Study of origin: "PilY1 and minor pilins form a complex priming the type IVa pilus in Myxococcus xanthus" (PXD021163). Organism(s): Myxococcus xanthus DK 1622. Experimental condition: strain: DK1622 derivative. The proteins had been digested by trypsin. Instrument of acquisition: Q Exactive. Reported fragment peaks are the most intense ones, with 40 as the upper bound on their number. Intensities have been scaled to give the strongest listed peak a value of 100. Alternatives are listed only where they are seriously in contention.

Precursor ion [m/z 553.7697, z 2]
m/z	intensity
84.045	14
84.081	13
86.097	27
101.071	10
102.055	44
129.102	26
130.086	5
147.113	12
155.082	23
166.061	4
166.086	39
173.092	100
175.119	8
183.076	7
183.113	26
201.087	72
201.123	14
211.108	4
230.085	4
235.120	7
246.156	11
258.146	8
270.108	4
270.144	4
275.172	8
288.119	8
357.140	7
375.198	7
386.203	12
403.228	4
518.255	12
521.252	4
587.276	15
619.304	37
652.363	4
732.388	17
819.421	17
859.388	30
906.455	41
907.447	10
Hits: {"AESSLTDQQK": "99%"}
Calculated mass: 1105.5251 Da
Error: -0.3 ppm
Share of listed intensity explained: 76%
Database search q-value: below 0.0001
From protein: Cytochrome c7-like domain-containing protein (MXAN_3023, Q1D7Z1)
Taxon: Myxococcus xanthus
Matched peaks:
84.045	14	imm(E-H2O)
84.081	13	imm(K-NH3)
86.097	27	imm(L/I)
101.071	10	imm(Q)
102.055	44	imm(E)
129.102	26	y1-H2O
130.086	5	y1-NH3
147.113	12	y1
155.082	23	unknown
166.061	4	unknown
166.086	39	unknown
173.092	100	a2
175.119	8	unknown
183.076	7	b2-H2O
183.113	26	int SL-H2O
201.087	72	b2
201.123	14	int SL
211.108	4	unknown
230.085	4	unknown
235.120	7	unknown
246.156	11	unknown
258.146	8	y2-NH3
270.108	4	b3-H2O
270.144	4	unknown
275.172	8	y2
288.119	8	b3
357.140	7	b4-H2O
375.198	7	unknown
386.203	12	y3-NH3
403.228	4	y3
518.255	12	y4
521.252	4	unknown
587.276	15	unknown
619.304	37	y5
652.363	4	unknown
732.388	17	y6
819.421	17	y7
859.388	30	unknown
906.455	41	y8
907.447	10	unknown